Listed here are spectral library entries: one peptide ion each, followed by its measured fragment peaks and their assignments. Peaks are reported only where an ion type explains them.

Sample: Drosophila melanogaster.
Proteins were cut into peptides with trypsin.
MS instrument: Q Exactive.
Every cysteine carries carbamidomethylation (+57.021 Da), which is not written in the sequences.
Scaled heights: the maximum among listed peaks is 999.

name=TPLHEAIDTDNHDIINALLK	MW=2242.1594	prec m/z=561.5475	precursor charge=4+
102.054:96(immonium E) 110.072:541(immonium H) 129.102:279(y(1)-H2O)
130.086:222(y(1)-NH3) 147.113:475(y(1)) 171.114:82(a(2))
183.149:103(int. PL-CO) 199.108:73(b(2)) 211.144:72(int. PL)
229.119:54(int. ID) 251.151:94(int. LH) 260.197:341(y(2))
267.110:55(int. HE) 289.652:79(b(5)^2+) 294.180:41(b(3)-H2O)
299.172:69(int. INA) 325.167:110(b(6)^2+) 348.204:73(int. PLH)
380.192:47(int. LHE) 412.254:54(int. IINA) 421.255:67(a(4))
449.253:81(b(4)) 477.248:48(int. PLHE) 518.814:50(y(9)^2+)
548.281:265(int. PLHEA) 558.362:70(y(5)) 575.830:71(y(10)^2+)
649.332:428(b(6)) 683.869:84(y(12)^2+) 730.328:78(b(13)^2+)
1464.738:225(y(13)-NH3) 1481.755:999(y(13))
Estimated confidence: firm, 99%